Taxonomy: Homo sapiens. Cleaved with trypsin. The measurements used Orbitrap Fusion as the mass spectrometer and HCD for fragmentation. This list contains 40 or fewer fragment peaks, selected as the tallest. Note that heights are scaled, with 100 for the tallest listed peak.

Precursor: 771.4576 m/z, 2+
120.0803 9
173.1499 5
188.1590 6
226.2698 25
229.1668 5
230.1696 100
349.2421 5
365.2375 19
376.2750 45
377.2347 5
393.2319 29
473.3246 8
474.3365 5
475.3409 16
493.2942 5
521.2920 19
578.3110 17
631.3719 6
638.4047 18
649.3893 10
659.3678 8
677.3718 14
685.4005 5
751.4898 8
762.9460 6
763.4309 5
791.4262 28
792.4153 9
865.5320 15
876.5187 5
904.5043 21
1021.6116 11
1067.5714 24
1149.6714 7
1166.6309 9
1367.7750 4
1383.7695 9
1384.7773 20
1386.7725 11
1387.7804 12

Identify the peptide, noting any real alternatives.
{"(+229.16)-YQGVNLYVK(+229.16)": "99%"}

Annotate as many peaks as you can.
y1	376.2750
y2	475.3409
y3	638.4047
y4	751.4898
y5	865.5320
y7	1021.6116
y8	1149.6714
b1	393.2319
b2	521.2920
b3	578.3110
b4	677.3718
b5	791.4262
b6	904.5043
b7	1067.5714
b8	1166.6309
b4-H2O	659.3678
a1	365.2375
a2	493.2942
a5	763.4309
p-NH3 2+	762.9460
tag ion	230.1696

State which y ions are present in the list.
y1, y2, y3, y4, y5, y7 and y8.